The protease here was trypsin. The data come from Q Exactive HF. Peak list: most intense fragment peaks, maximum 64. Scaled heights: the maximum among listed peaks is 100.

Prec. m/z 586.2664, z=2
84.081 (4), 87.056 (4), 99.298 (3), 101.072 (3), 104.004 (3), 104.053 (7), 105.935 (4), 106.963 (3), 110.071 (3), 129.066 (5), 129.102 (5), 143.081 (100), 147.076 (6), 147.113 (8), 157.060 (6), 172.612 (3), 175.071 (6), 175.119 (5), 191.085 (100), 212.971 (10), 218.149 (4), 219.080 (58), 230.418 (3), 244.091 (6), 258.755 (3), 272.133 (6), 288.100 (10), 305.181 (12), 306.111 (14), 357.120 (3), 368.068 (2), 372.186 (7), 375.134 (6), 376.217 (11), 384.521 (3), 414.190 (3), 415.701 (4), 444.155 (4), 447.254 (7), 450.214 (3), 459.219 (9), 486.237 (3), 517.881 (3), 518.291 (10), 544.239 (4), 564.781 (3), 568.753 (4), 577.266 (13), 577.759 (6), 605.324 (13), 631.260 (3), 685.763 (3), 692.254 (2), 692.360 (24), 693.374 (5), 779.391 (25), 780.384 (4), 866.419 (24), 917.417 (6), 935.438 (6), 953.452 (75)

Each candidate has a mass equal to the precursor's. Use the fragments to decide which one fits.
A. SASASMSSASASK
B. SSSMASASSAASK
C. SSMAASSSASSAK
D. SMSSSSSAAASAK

Candidate D.

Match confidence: 0.99
Fragment assignments: a2 = 191.085; int AA = 143.081; y11 = 953.452; b2 = 219.080; y9 = 779.391; y8 = 692.360; y10 = 866.419; b3 = 306.111; y7 = 605.324; precursor-H2O++ = 577.266; y3 = 305.181; y4 = 376.217; b3-H2O = 288.100; y6 = 518.291; y1 = 147.113; y5 = 447.254; Imm-M = 104.053; int SS-CO = 147.076; int SS-H2O = 157.060; y11-H2O = 935.438; int SS = 175.071; b4-H2O = 375.134; y1-H2O = 129.102; Imm-K-NH3 = 84.081; y2 = 218.149